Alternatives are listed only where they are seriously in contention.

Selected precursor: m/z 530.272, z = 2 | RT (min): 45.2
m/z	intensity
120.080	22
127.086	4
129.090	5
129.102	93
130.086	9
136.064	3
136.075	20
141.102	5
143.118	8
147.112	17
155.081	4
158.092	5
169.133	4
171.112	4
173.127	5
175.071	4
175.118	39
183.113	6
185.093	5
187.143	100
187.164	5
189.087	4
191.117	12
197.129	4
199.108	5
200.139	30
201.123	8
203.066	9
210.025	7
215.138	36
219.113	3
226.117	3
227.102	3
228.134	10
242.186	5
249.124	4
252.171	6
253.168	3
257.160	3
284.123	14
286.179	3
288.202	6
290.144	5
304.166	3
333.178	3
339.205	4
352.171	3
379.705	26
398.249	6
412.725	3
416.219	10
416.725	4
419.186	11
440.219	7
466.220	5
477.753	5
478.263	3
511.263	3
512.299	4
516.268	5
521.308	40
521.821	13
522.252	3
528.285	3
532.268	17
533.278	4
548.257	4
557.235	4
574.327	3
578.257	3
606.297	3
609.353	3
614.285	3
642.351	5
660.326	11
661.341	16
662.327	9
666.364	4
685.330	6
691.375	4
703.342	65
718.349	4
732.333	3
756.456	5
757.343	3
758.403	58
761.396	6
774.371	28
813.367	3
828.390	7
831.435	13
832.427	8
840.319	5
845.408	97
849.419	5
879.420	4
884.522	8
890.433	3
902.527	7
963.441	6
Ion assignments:
175.118: y(1)
290.144: y(2)
419.186: y(3)
532.268: y(4)
660.326: y(5)
774.371: y(6)
845.408: y(7)
215.138: b(2)
286.179: b(3)
158.092: y(1)-NH3
757.343: y(6)-NH3
828.390: y(7)-NH3
197.129: b(2)-H2O
187.143: a(2)
Matches:
1. TLANQLEDR - 99%
Formula: C43H74N14O17
Calculated monoisotopic mass: 1058.5356 Da
Backbone bonds with an ion: 7 of 8
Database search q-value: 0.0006
Precursor neutral mass: 1058.529 Da
Residues whose order the peaks leave open: T1-L2

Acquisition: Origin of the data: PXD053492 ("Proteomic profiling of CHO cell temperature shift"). Organism: Cricetulus griseus. Recorded for this sample: strain: CHO-K1 (monoclonal antibody producing); material: cells; medium: SFM-II; treatment: temperature shift to 31 °C. Digestion enzyme: trypsin. Instrument: Orbitrap Eclipse, HCD.